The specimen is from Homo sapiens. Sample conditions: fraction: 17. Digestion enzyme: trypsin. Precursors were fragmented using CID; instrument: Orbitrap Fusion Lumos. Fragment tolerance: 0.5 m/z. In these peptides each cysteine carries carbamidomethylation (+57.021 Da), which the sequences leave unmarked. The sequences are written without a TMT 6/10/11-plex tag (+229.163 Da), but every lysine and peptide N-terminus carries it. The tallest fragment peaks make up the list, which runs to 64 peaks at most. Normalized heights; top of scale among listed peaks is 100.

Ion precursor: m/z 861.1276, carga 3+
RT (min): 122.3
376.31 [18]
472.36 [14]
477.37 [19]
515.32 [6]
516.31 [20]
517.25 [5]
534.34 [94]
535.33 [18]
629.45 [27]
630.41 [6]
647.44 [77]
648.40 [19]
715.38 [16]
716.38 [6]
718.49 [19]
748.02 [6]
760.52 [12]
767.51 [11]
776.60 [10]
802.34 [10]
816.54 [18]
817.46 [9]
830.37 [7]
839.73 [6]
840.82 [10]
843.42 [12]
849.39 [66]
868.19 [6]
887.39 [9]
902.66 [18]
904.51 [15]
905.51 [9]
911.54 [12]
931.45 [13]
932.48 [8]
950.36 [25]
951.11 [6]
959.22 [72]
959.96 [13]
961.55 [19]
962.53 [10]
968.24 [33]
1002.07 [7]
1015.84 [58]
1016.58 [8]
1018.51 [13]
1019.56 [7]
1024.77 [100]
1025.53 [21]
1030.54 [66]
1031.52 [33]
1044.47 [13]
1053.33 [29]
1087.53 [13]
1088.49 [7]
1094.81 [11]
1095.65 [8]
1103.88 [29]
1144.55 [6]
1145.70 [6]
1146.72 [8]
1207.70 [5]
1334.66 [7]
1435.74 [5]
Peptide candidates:
1. EIGWTDVGGW[Trp->Kynurenin]TGQGGSILGTK (confidence 0.90)
Matched intensity: 76%; Bond coverage: 17 of 20; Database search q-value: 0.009
Fragment ions: 376.31: y1, 472.36: b2, 477.37: y2, 516.31: y3-H2O, 517.25: y3-H2O iso1, 534.34: y3, 535.33: y3 iso1, 629.45: y4-H2O, 647.44: y4, 648.40: y4 iso1, 715.38: b4, 716.38: b4 iso1, 718.49: b11^2+, 748.02: y13^2+, 760.52: y5, 767.51: y14-H2O^2+, 776.60: y14^2+, 816.54: b5, 817.46: b5 iso1, 830.37: b14-H2O^2+, 868.19: b15^2+, 902.66: b16-H2O^2+, 904.51: y7, 905.51: y7 iso1, 911.54: b16^2+, 931.45: b6, 932.48: b6 iso1, 959.22: b17-H2O^2+, 961.55: y8, 962.53: y8 iso1, 968.24: b17^2+, 1015.84: b18-H2O^2+, 1024.77: b18^2+, 1030.54: b7, 1031.52: b7 iso1, 1053.33: b19^2+, 1087.53: b8, 1088.49: b8 iso1, 1144.55: b9, 1146.72: y10, 1334.66: b10, 1435.74: b11